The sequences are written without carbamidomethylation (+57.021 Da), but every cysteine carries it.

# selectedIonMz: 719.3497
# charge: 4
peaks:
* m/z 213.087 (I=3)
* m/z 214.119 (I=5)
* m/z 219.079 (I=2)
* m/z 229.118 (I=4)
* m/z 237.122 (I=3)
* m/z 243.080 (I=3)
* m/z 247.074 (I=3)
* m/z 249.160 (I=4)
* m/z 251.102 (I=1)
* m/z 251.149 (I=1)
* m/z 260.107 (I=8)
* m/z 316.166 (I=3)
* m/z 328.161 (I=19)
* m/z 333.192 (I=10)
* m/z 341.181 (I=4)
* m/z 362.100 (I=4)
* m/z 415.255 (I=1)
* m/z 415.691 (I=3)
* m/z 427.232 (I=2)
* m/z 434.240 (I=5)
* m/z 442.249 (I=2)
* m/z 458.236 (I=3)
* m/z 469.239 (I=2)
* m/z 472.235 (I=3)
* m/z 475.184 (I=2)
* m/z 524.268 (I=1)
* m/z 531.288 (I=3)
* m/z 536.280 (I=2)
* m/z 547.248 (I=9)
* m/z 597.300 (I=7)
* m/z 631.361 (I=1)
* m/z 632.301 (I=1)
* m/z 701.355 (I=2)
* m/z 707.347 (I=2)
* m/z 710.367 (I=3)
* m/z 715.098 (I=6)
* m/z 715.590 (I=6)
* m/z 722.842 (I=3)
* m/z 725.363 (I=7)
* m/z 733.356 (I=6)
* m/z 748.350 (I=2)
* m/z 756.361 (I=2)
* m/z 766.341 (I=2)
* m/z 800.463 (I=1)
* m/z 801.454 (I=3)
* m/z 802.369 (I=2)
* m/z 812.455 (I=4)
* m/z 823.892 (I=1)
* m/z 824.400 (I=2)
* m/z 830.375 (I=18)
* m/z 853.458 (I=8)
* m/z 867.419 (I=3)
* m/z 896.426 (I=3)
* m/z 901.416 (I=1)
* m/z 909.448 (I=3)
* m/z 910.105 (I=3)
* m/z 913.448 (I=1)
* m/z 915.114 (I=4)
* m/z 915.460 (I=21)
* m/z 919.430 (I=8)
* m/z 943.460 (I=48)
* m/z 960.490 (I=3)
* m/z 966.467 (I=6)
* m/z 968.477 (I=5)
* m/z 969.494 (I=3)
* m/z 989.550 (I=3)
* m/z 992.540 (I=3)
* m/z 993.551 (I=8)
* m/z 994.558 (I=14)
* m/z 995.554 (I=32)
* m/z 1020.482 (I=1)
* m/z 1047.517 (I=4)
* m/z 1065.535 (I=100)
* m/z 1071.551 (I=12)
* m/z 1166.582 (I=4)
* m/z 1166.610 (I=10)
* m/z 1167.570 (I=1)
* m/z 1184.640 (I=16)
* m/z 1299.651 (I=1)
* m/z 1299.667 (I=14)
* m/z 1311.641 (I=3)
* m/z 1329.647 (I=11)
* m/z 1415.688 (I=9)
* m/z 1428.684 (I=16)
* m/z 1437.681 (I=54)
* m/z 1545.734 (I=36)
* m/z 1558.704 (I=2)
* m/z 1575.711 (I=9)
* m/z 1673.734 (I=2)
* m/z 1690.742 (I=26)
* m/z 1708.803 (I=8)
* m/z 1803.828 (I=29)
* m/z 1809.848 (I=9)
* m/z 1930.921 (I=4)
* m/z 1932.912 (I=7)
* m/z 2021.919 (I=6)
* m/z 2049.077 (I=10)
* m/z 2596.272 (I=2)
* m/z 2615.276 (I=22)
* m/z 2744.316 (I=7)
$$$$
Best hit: MQMRPWLKIDMDYTPDKQYTWK (prob. 99%)
Precursor mass error: -0.2 ppm | Cleavages seen: 19 of 21 | Species: Nematostella vectensis | Order taken from the database: M3-R4, P5-W6
Marked peaks: 213.087 -> internal PD | 219.079 -> internal DM-CO | 229.118 -> internal ID | 243.080 -> b2-NH3+ | 247.074 -> internal DM | 260.107 -> b2+ | 316.166 -> y2-NH3+ | 333.192 -> y2+ | 341.181 -> internal PDK | 362.100 -> internal DMD | 415.691 -> b6++ | 427.232 -> y6++ | 434.240 -> y3+ | 469.239 -> internal PDKQ | 472.235 -> b7++ | 475.184 -> internal IDMD | 524.268 -> y8-H2O++ | 536.280 -> b8++ | 547.248 -> b4+ | 597.300 -> y4+ | 632.301 -> internal PDKQY | 707.347 -> y5-H2O+ | 715.098 -> parent-NH3++++ | 722.842 -> y11++ | 725.363 -> y5+ | 830.375 -> b6+ | 853.458 -> y6+ | 896.426 -> b14-H2O++ | 910.105 -> b21+++ | 915.114 -> y21+++ | 943.460 -> b7+ | 966.467 -> y15++ | 968.477 -> y7+ | 1047.517 -> y8-H2O+ | 1065.535 -> y8+ | 1071.551 -> b8+ | 1166.582 -> y9+ | 1184.640 -> b9+ | 1299.667 -> b10+ | 1311.641 -> y10-H2O+ | 1329.647 -> y10+ | 1545.734 -> b12+ | 1558.704 -> y12-NH3+ | 1575.711 -> y12+ | 1673.734 -> y13-NH3+ | 1690.742 -> y13+ | 1708.803 -> b13+ | 1803.828 -> y14+ | 1809.848 -> b14+ | 2021.919 -> b16+ | 2615.276 -> y20+

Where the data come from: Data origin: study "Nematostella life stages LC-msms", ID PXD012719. Derived from Nematostella vectensis. For digestion, trypsin was used. Note that the instrument was Q Exactive. Where isotope peaks gave a fragment's charge, it was converted to its singly charged m/z.